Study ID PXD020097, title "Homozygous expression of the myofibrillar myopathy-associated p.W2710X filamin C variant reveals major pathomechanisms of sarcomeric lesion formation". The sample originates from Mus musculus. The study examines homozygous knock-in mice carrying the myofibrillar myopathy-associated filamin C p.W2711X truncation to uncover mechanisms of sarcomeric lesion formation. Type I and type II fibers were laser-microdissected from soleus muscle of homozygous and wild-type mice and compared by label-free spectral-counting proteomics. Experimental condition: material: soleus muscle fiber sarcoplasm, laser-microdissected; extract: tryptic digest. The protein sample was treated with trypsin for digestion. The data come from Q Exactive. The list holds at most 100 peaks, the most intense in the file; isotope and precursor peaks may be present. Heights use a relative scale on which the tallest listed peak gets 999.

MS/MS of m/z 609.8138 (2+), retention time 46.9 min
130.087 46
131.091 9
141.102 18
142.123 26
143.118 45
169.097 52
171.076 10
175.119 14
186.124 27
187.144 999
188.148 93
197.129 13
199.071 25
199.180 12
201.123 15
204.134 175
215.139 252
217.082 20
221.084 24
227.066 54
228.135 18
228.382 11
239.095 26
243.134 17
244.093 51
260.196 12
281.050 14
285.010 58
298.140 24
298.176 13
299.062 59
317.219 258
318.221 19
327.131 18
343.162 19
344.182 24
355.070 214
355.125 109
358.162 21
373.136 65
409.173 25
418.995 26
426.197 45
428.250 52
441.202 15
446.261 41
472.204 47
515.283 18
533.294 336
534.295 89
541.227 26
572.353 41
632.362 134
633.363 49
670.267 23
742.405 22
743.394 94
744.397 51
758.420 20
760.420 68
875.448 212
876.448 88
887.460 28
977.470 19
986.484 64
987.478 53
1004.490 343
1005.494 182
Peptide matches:
- TLEDQVSELK(cam), probability 70%
Explained peaks:
204.134  y1
317.219  y2
446.261  y3
533.294  y4
632.362  y5
760.420  y6
875.448  y7
1004.490  y8
215.139  b2
344.182  b3
186.124  y1-H2O
428.250  y3-H2O
515.283  y4-H2O
742.405  y6-H2O
743.394  y6-NH3
986.484  y8-H2O
197.129  b2-H2O
441.202  b4-H2O
187.144  a2
199.071  int. SE-H2O
217.082  int. SE
228.135  int. QV
243.134  int. LE
244.093  int. DQ
343.162  int. DQV
355.125  int. EDQ-H2O
358.162  int. LED
373.136  int. EDQ
472.204  int. EDQV
188.148  a2 iso1
318.221  y2 iso1
534.295  y4 iso1
633.363  y5 iso1
744.397  y6-NH3 iso1
876.448  y7 iso1
987.478  y8-H2O iso1
1005.494  y8 iso1